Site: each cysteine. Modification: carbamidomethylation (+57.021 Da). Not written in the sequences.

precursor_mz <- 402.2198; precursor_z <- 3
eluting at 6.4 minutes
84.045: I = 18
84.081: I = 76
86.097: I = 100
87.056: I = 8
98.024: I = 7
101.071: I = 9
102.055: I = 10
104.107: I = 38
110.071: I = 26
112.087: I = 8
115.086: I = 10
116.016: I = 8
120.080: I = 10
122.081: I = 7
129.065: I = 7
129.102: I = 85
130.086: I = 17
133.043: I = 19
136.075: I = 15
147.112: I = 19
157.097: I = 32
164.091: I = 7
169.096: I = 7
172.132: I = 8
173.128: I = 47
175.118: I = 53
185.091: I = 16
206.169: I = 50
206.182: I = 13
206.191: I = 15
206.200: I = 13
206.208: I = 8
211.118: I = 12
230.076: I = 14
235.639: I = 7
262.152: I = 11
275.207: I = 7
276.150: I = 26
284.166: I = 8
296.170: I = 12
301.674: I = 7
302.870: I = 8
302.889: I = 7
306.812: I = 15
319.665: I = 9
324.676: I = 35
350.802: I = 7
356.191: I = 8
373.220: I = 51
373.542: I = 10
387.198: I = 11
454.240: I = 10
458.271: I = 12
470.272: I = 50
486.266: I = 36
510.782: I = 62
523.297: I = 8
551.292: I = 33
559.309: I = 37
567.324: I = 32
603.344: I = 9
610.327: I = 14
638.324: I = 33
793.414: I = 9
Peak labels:
- immonium E-H2O, 84.045
- immonium E, 102.055
- immonium R-NH3, 112.087
- a2, 157.097
- y1, 175.118
- b2, 185.091
- y4^2, 235.639
- y5^2, 284.166
- b6^2, 319.665
- y3-NH3, 356.191
- y3, 373.220
- int. ARPE, 454.240
- y4, 470.272
- y9^2, 510.782
- int. PARPE, 551.292
- y10^2, 559.309
- y5, 567.324
- a6, 610.327
- b6, 638.324
- y7, 793.414
Putative IDs:
1. SPARPEPPPTR: very high, 99%
PTMs: none | Precursor mass error: +1.3 ppm | Explained intensity: 36% | Bond coverage: 7 of 10 | Source protein: Neuralized-like protein 2 (Neurl2, Q9D0S4) | Position in protein: 15-25 | Taxon: Mus musculus | Measured neutral mass: 1203.638 Da

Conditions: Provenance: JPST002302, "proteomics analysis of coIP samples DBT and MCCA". Source species: Mus musculus. Recorded for this sample: genotype: wild type; treatment: anti-MCCA antibody pull-down. The protease used was trypsin. The peptide ions were fragmented by HCD; the mass spectrometer was Q Exactive.